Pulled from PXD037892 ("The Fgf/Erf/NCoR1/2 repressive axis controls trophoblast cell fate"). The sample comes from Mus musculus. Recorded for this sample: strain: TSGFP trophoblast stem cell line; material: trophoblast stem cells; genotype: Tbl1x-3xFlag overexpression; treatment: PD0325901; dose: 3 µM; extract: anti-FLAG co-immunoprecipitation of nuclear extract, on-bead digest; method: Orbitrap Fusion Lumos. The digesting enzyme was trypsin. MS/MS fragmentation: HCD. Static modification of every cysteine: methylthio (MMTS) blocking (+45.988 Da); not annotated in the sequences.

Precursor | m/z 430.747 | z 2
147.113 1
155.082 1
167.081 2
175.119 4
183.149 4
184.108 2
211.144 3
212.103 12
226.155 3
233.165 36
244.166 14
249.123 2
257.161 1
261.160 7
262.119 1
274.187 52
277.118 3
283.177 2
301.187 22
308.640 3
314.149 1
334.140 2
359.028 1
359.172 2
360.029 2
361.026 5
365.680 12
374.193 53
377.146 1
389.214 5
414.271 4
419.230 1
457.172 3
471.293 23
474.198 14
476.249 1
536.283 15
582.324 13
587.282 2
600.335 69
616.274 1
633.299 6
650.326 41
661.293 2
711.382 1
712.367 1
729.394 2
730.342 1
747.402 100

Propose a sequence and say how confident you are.
IFEGLGPK
Confidence: confident
Could also be: none close

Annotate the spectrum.
ion	m/z
y1	147.113
internal GP	155.082
y2-H2O	226.155
a2	233.165
y2	244.166
internal FE-CO	249.123
b2	261.160
internal FE	277.118
y3-H2O	283.177
y3	301.187
internal FEG	334.140
y4	414.271
y5	471.293
y6-H2O	582.324
y6	600.335
y7-H2O	729.394
y7	747.402
Apparently also in the isolation window: IPNFDVR [z=2] - y1 175.119, b2 211.144, y2 274.187, y3 389.214, y4 536.283, b5 587.282, y5 650.326